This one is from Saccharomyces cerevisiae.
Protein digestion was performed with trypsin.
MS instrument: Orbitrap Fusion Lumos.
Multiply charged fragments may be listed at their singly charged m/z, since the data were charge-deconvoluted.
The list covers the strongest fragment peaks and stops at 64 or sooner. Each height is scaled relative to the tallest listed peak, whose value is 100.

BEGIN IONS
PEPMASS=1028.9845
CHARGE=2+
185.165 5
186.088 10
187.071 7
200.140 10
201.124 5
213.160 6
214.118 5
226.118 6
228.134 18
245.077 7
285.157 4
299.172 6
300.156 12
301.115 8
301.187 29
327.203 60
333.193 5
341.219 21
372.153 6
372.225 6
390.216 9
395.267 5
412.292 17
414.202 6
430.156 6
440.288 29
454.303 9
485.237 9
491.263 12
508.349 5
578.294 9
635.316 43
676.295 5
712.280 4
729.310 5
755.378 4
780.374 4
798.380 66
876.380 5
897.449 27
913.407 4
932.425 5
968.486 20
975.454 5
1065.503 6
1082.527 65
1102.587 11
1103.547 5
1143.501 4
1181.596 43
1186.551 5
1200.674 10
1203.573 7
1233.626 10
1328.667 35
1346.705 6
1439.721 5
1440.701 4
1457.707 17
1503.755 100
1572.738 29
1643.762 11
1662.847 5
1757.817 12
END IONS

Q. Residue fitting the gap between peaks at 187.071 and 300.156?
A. A residue mass of 113.084, that of leucine or isoleucine (L/I), matches the observed gap of 113.085.

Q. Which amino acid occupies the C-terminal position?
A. It is lysine (K).

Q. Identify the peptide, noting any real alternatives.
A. DAINADEFVNAVYGSTGWK, almost certain, 99%

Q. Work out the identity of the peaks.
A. 186.088 int. NA, 187.071 b2, 200.140 int. IN-CO, 214.118 int. VN, 228.134 int. IN, 245.077 int. DE, 285.157 int. VNA, 299.172 int. AIN, 300.156 b3, 301.115 int. NAD, 333.193 y2, 390.216 y3, 414.202 b4, 430.156 int. NADE, 485.237 b5, 491.263 y4, 578.294 y5, 635.316 y6, 712.280 b7-NH3, 729.310 b7, 780.374 y7-H2O, 798.380 y7, 876.380 b8, 897.449 y8, 968.486 y9, 1065.503 y10-NH3, 1082.527 y10, 1143.501 b11-NH3, 1181.596 y11, 1328.667 y12, 1457.707 y13, 1572.738 y14, 1643.762 y15, 1757.817 y16

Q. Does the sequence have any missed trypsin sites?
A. No, none.